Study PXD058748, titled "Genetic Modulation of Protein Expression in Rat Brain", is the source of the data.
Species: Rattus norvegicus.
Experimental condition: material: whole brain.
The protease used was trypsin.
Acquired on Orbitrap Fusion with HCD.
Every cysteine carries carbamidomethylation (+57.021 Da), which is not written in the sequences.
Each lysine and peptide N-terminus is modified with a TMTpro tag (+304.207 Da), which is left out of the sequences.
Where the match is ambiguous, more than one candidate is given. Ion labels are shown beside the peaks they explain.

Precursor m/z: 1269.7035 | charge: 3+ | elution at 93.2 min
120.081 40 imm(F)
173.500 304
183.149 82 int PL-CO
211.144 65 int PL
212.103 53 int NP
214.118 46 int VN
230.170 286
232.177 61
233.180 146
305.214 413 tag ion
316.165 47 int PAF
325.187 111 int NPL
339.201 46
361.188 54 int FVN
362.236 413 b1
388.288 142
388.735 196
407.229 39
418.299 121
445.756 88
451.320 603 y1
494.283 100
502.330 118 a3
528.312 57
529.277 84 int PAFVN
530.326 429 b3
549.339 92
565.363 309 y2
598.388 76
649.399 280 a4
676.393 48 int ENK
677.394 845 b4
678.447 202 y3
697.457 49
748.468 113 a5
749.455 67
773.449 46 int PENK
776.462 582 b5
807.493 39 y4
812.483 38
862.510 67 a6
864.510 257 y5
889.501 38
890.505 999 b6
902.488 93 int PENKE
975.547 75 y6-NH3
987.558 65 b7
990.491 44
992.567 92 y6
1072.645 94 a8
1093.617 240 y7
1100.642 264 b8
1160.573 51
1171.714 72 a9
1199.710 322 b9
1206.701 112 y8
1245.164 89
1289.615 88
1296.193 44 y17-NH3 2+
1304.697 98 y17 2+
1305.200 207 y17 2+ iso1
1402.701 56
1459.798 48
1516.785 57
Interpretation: GPAFVNPLVPENKEEEELITQGELNK (confident)
Modified residues: only the fixed ones; Elemental formula: C152[13C]21H279N35[15N]6O53; Monoisotopic mass: 3806.0924 Da; Bonds covered: 16 of 25; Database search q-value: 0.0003; Protein match: Acyl-CoA thioesterase 9 (Acot9, F7ETS0); Measured neutral mass: 3806.089 Da; Order not shown by the fragments: P2-A3, P10-L18